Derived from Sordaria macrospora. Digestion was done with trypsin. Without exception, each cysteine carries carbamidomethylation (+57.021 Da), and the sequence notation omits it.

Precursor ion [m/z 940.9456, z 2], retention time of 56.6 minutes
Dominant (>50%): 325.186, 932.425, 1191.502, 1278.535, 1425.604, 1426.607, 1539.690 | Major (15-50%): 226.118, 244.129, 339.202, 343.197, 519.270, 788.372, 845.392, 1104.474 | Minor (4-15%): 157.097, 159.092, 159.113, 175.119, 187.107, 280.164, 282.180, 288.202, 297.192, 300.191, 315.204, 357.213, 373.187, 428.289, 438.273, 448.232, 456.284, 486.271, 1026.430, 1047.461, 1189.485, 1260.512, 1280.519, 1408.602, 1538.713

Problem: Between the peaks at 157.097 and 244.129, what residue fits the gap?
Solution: Measured gap 87.032 versus residue mass 87.032: a match to serine (S).

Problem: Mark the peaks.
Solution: 157.097 b2, 159.113 internal-VS-CO, 175.119 y1, 187.107 internal-VS, 226.118 b3-H2O, 244.129 b3, 282.180 internal-SVI-H2O, 288.202 y2, 300.191 internal-SVI, 315.204 a4, 325.186 b4-H2O, 343.197 b4, 428.289 a5, 438.273 b5-H2O, 448.232 y3, 456.284 b5, 519.270 y4, 788.372 y7, 845.392 y8, 932.425 y9, 1047.461 y10, 1104.474 y11, 1191.502 y12, 1278.535 y13, 1425.604 y14, 1426.607 y14 isotope

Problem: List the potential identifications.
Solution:
- GVSVIFSSGDSGPGDACIR	99%

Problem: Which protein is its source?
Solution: tripeptidyl-peptidase II (SMACR_08129, A0A8S8ZGP7), residues 371 to 389.

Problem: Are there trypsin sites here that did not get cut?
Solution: The peptide contains none.